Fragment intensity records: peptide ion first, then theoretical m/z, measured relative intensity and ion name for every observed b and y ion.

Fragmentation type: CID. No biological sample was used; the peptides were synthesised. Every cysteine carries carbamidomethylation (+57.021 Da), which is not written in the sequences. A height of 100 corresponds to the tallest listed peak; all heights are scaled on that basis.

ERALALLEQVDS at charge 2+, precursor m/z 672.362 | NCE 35
> 221.077 : 6 [y2]
> 286.151 : 3 [b2]
> 320.145 : 7 [y3]
> 357.188 : 5 [b3]
> 384.242 : 2 [b7^2+]
> 448.204 : 25 [y4]
> 470.272 : 29 [b4]
> 512.793 : 44 [b9^2+]
> 541.309 : 40 [b5]
> 562.327 : 85 [b10^2+]
> 577.246 : 27 [y5]
> 607.841 : 2 [y11^2+]
> 619.841 : 67 [b11^2+]
> 654.393 : 68 [b6]
> 690.330 : 32 [y6]
> 767.477 : 100 [b7]
> 803.415 : 18 [y7]
> 874.452 : 12 [y8]
> 896.520 : 49 [b8]
> 987.536 : 2 [y9]
> 1024.579 : 44 [b9]
> 1058.573 : 4 [y10]
> 1123.647 : 33 [b10]

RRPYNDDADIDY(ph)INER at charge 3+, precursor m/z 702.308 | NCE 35
> 287.166 : 4 [b4^2+]
> 304.162 : 2 [y2]
> 313.210 : 10 [b2]
> 344.188 : 10 [b5^2+]
> 387.663 : 3 [y5^2+]
> 401.701 : 48 [b6^2+]
> 410.262 : 4 [b3]
> 418.204 : 5 [y3]
> 445.176 : 4 [y6^2+]
> 459.215 : 75 [b7^2+]
> 494.733 : 9 [b8^2+]
> 501.718 : 4 [y7^2+]
> 531.289 : 9 [y4]
> 552.247 : 100 [b9^2+]
> 559.232 : 4 [y8^2+]
> 573.326 : 10 [b4]
> 594.750 : 9 [y9^2+]
> 608.789 : 16 [b10^2+]
> 652.264 : 7 [y10^2+]
> 666.302 : 72 [b11^2+]
> 687.369 : 32 [b5]
> 709.777 : 2 [y11^2+]
> 766.799 : 2 [y12^2+]
> 774.318 : 29 [y5]
> 787.817 : 16 [b12^2+]
> 802.395 : 3 [b6]
> 844.359 : 4 [b13^2+]
> 848.330 : 4 [y13^2+]
> 889.345 : 17 [y6]
> 896.857 : 13 [y14^2+]
> 901.381 : 8 [b14^2+]
> 917.422 : 4 [b7]
> 965.902 : 13 [b15^2+]
> 974.907 : 6 [y15^2+]
> 988.460 : 5 [b8]
> 1002.429 : 41 [y7]
> 1103.486 : 3 [b9]
> 1117.456 : 5 [y8]
> 1188.493 : 25 [y9]
> 1216.571 : 2 [b10]
> 1303.520 : 11 [y10]
> 1418.547 : 1 [y11]

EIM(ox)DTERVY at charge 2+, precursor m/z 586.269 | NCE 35
> 182.081 : 48 [y1]
> 243.134 : 5 [b2]
> 281.150 : 31 [y2]
> 390.169 : 5 [b3]
> 437.251 : 100 [y3]
> 446.197 : 12 [b7^2+]
> 465.205 : 37 [y7^2+]
> 495.732 : 69 [b8^2+]
> 505.196 : 3 [b4]
> 521.747 : 3 [y8^2+]
> 566.293 : 43 [y4]
> 606.244 : 5 [b5]
> 667.341 : 18 [y5]
> 735.287 : 3 [b6]
> 782.368 : 37 [y6]
> 891.388 : 14 [b7]
> 929.403 : 22 [y7]
> 990.456 : 31 [b8]

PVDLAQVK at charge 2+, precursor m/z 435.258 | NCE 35
> 147.113 : 2 [y1]
> 197.128 : 16 [b2]
> 246.181 : 2 [y2]
> 312.155 : 10 [b3]
> 374.240 : 2 [y3]
> 425.239 : 7 [b4]
> 445.277 : 9 [y4]
> 496.277 : 2 [b5]
> 558.361 : 11 [y5]
> 624.335 : 3 [b6]
> 673.388 : 100 [y6]
> 723.404 : 3 [b7]
> 772.456 : 14 [y7]

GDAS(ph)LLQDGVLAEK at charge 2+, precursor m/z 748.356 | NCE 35
> 244.093 : 2 [b3]
> 276.155 : 8 [y2]
> 347.193 : 20 [y3]
> 411.091 : 1 [b4]
> 430.230 : 4 [y8^2+]
> 460.277 : 29 [y4]
> 486.772 : 5 [y9^2+]
> 524.175 : 4 [b5]
> 543.314 : 2 [y10^2+]
> 559.345 : 8 [y5]
> 616.366 : 18 [y6]
> 626.813 : 9 [y11^2+]
> 637.259 : 4 [b6]
> 662.331 : 15 [y12^2+]
> 719.845 : 100 [y13^2+]
> 731.393 : 41 [y7]
> 765.318 : 1 [b7]
> 859.452 : 46 [y8]
> 880.345 : 8 [b8]
> 937.366 : 2 [b9]
> 972.536 : 33 [y9]
> 1036.435 : 5 [b10]
> 1085.620 : 13 [y10]
> 1149.519 : 4 [b11]
> 1220.556 : 7 [b12]
> 1252.618 : 6 [y11]
> 1349.599 : 9 [b13]

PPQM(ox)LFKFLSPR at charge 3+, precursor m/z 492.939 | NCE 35
> 175.119 : 4 [y1]
> 272.172 : 7 [y2]
> 310.182 : 8 [y5^2+]
> 323.171 : 4 [b3]
> 359.204 : 54 [y3]
> 374.229 : 7 [y6^2+]
> 447.763 : 4 [y7^2+]
> 470.207 : 9 [b4]
> 472.288 : 99 [y4]
> 503.265 : 15 [b8^2+]
> 504.305 : 3 [y8^2+]
> 559.807 : 3 [b9^2+]
> 577.823 : 3 [y9^2+]
> 583.291 : 20 [b5]
> 603.323 : 1 [b10^2+]
> 619.356 : 95 [y5]
> 641.852 : 8 [y10^2+]
> 651.849 : 1 [b11^2+]
> 690.379 : 100 [y11^2+]
> 730.359 : 50 [b6]
> 747.451 : 16 [y6]
> 858.454 : 22 [b7]

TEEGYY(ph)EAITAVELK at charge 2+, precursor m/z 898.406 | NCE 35
> 260.197 : 3 [y2]
> 360.140 : 6 [b3]
> 389.239 : 22 [y3]
> 417.162 : 3 [b4]
> 487.282 : 1 [y9^2+]
> 488.308 : 22 [y4]
> 559.345 : 30 [y5]
> 580.225 : 5 [b5]
> 608.797 : 2 [y10^2+]
> 660.393 : 100 [y6]
> 690.328 : 6 [y11^2+]
> 718.839 : 8 [y12^2+]
> 773.477 : 36 [y7]
> 783.360 : 71 [y13^2+]
> 823.255 : 12 [b6]
> 844.514 : 27 [y8]
> 847.882 : 3 [y14^2+]
> 952.297 : 7 [b7]
> 973.556 : 43 [y9]
> 1023.334 : 13 [b8]
> 1136.418 : 36 [b9]
> 1216.586 : 57 [y10]
> 1237.466 : 10 [b10]
> 1308.503 : 10 [b11]
> 1379.649 : 16 [y11]
> 1407.572 : 23 [b12]
> 1436.671 : 48 [y12]
> 1536.614 : 7 [b13]
> 1565.714 : 3 [y13]
> 1649.698 : 5 [b14]